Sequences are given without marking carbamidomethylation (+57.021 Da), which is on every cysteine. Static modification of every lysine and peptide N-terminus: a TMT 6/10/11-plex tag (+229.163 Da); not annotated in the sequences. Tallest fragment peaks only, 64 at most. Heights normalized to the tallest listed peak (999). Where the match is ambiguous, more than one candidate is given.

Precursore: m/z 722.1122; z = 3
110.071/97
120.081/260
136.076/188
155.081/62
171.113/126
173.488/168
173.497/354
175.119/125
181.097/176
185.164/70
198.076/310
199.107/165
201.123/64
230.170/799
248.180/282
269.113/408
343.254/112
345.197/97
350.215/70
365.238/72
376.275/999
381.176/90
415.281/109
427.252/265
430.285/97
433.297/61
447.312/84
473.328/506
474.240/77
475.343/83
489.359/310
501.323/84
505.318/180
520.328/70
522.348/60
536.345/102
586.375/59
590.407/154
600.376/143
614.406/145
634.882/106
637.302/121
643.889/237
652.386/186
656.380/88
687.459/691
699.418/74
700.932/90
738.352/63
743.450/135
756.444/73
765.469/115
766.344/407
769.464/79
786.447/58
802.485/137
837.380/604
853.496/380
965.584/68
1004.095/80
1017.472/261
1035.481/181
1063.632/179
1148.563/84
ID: IKELEQSLLFEK
Confidence: almost certain
Mods: only the fixed ones; Formula: C92[13C]12H173N18[15N]3O27; Error: +1.1 ppm; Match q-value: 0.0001; Order not shown by the fragments: K2-E3, L4-E5
Ions assigned:
m/z 120.08: imm F
m/z 230.17: whole tag
m/z 343.25: b1
m/z 376.28: y1
m/z 415.28: b3²⁺
m/z 505.32: y2
m/z 536.35: b5²⁺
m/z 600.38: b6²⁺
m/z 634.88: b7-H2O²⁺
m/z 643.89: b7²⁺
m/z 652.39: y3
m/z 765.47: y4
m/z 965.58: y6
Probable second peptide in the scan: DEYEAPTIVLDPTIK, 3+, precursor 721.41. Ions: b2 474.24, y2 489.36, y3 590.41, b3 637.30, y4 687.46, b4 766.34, y5 802.49, b5 837.38, b7 1035.48, b8 1148.56

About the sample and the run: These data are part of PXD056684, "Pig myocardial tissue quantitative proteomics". The analysed material came from Sus scrofa domesticus. Experimental condition: strain: Large White; material: myocardial tissue. Cleavage enzyme: trypsin. Measured on Orbitrap Fusion (HCD).